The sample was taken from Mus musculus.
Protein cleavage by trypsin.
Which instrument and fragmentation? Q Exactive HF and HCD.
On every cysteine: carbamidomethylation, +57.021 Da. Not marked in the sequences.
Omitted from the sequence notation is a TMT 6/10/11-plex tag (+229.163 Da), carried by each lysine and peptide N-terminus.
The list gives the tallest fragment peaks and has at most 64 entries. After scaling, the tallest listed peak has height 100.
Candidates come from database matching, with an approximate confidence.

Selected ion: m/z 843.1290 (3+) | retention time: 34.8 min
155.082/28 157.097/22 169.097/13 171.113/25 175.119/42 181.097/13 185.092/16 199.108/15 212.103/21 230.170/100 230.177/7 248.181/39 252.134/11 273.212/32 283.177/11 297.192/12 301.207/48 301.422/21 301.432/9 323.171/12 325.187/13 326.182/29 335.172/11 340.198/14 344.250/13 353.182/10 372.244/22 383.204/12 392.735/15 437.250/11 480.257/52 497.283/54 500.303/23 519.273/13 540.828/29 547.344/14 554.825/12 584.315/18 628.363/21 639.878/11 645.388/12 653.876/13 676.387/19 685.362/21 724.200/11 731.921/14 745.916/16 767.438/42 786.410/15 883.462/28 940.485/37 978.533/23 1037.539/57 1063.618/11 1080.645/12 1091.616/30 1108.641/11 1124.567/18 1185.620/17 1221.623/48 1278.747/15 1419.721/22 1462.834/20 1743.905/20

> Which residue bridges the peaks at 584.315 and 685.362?
The separation is 101.047, consistent with threonine (T) at residue mass 101.048.

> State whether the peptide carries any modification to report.
Negative.

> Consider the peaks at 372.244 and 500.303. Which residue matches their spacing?
gap=128.059; residue=glutamine (Q); residue mass=128.059

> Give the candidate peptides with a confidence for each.
AAQGARPGGLPTPSPGPTTSPGPAR
Posterior probability: 99%

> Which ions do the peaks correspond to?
[(155.082, "internal PG"), (157.097, "internal PS-CO"), (169.097, "internal PA"), (171.113, "internal GL"), (175.119, "y1"), (181.097, "internal PT-H2O"), (185.092, "internal PS"), (199.108, "internal PT"), (212.103, "internal PGG"), (230.170, "cleaved tag"), (252.134, "internal PGP"), (273.212, "a1"), (301.207, "b1"), (323.171, "internal PGPA"), (325.187, "internal PGGL"), (326.182, "y3-NH3"), (344.250, "a2"), (353.182, "internal PGPT"), (372.244, "b2"), (383.204, "y4-NH3"), (392.735, "b6^2"), (480.257, "y5-NH3"), (497.283, "y5"), (500.303, "b3"), (519.273, "y11^2"), (554.825, "b10^2"), (584.315, "y6"), (628.363, "b5"), (653.876, "b12^2"), (685.362, "y7"), (745.916, "b14^2"), (767.438, "b6-NH3"), (786.410, "y8"), (883.462, "y9"), (940.485, "y10"), (978.533, "b9-NH3"), (1037.539, "y11"), (1080.645, "a10"), (1091.616, "b10-NH3"), (1108.641, "b10"), (1124.567, "y12"), (1221.623, "y13"), (1419.721, "y15"), (1743.905, "y19")]

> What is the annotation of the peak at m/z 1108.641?
The peak at m/z 1108.641 is b10: the first 10 residues (AAQGARPGGL), charge 1+.

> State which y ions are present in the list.
y1, y5, y6, y7, y8, y9, y10, y11, y12, y13, y15 and y19.